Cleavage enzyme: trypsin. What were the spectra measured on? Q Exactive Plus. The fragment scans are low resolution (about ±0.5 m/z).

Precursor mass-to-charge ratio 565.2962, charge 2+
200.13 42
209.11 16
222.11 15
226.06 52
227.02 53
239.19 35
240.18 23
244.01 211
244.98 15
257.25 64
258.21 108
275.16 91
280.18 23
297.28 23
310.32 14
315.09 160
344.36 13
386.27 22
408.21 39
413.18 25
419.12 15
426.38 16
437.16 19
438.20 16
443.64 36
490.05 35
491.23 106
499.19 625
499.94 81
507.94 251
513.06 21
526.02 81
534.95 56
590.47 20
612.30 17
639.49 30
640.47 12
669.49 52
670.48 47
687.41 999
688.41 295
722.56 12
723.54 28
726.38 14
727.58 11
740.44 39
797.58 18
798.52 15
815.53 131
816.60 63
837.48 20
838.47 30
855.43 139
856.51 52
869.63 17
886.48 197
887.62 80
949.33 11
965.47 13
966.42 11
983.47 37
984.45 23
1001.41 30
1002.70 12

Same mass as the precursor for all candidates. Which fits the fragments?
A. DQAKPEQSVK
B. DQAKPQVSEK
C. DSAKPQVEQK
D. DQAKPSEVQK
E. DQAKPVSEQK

The answer is E, DQAKPVSEQK.

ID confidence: 99%
Fragment ions:
  275.16 y2
  491.23 y4
  687.41 y6
  815.53 y7
  408.21 y7++
  886.48 y8
  443.64 y8++
  507.94 y9++
  244.01 b2
  315.09 b3
  726.38 b7
  855.43 b8
  983.47 b9
  258.21 y2-NH3
  386.27 y3-H2O
  669.49 y6-H2O
  226.06 b2-H2O
  227.02 b2-NH3
  838.47 b8-NH3
  688.41 y6 isotope
  816.60 y7 isotope
  856.51 b8 isotope
  887.62 y8 isotope
  984.45 b9 isotope